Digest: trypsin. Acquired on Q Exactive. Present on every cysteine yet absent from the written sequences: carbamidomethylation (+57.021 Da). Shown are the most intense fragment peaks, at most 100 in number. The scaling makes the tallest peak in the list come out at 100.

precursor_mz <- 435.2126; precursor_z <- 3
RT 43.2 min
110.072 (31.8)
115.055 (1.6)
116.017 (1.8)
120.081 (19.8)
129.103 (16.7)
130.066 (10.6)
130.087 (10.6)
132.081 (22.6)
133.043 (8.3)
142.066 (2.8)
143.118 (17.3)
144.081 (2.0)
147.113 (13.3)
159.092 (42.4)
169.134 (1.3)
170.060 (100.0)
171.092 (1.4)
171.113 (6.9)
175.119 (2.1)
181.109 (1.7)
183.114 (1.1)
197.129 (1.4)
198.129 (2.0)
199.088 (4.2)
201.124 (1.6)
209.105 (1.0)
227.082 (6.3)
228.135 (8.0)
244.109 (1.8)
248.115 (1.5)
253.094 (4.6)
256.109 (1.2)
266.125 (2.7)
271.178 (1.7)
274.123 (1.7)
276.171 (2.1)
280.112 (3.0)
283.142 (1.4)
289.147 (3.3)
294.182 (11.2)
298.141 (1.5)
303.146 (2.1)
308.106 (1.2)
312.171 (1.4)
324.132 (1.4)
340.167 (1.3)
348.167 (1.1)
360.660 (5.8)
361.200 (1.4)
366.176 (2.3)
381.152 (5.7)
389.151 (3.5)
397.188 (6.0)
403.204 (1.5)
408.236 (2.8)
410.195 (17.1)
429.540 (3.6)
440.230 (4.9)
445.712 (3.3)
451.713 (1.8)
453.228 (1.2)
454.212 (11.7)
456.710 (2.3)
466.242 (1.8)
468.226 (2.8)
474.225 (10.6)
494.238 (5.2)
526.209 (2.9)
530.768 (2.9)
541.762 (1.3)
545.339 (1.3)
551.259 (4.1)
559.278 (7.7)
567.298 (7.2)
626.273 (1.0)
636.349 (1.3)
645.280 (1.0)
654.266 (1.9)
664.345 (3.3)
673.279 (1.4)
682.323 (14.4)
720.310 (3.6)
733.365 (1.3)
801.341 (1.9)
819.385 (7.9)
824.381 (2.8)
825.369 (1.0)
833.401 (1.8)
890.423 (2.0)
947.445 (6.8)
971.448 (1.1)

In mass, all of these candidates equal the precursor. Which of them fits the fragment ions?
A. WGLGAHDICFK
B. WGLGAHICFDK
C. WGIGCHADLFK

Option A. The b and y ion matches total 14 for A, 11 for B and 9 for C.

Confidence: 0.99
Peak assignments:
immonium H: 110.072
immonium F: 120.081
y1-H2O: 129.103
y1-NH3: 130.087
immonium C(cam): 133.043
int(GL-CO): 143.118
y1: 147.113
immonium W: 159.092
int(GL): 171.113
int(AH-CO): 181.109
int(AH): 209.105
int(GLG): 228.135
b2: 244.109
int(HD): 253.094
int(GAH): 266.125
int(IC): 274.123
y2-H2O: 276.171
int(CF-CO): 280.112
y2: 294.182
int(CF): 308.106
int(AHD): 324.132
int(HDI): 366.176
int(GAHD): 381.152
int(DIC): 389.151
y6++: 410.195
precursor-NH3+++: 429.540
y7++: 445.712
y3: 454.212
y8++: 474.225
int(HDIC): 526.209
y9++: 530.768
y10++: 559.278
y4: 567.298
y5: 682.323
y6: 819.385
y7: 890.423
y8: 947.445